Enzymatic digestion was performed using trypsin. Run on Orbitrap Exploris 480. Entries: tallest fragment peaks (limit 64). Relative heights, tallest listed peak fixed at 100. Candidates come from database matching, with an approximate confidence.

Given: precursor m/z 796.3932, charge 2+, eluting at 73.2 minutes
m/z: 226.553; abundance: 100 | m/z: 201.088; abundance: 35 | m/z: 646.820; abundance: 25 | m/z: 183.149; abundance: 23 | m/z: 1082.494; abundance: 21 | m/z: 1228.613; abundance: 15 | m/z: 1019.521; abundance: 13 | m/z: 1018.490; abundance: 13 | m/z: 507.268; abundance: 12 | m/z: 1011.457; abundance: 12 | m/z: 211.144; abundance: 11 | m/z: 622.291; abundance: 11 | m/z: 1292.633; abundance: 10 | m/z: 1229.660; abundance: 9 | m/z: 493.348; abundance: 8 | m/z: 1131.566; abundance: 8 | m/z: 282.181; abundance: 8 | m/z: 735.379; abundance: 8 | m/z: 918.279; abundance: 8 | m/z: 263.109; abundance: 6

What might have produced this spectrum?
AEVPLAEM[Oxidation]LDFQGR
How sure: confident, 99%

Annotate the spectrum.
201.088,b2
282.181,int. PLA
507.268,y4
622.291,y5
646.820,y11 2+
735.379,y6
1011.457,y8
1018.490,y9-CH4SO
1082.494,y9
1292.633,y11

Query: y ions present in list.
y4, y5, y6, y8, y9 and y11.

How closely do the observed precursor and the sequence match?
Compared with the calculated m/z (796.3929), the error amounts to +0.4 ppm.

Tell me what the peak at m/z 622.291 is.
m/z 622.291 is y5: the last 5 residues (DFQGR), charge 1+.

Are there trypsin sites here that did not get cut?
Missed sites: 0.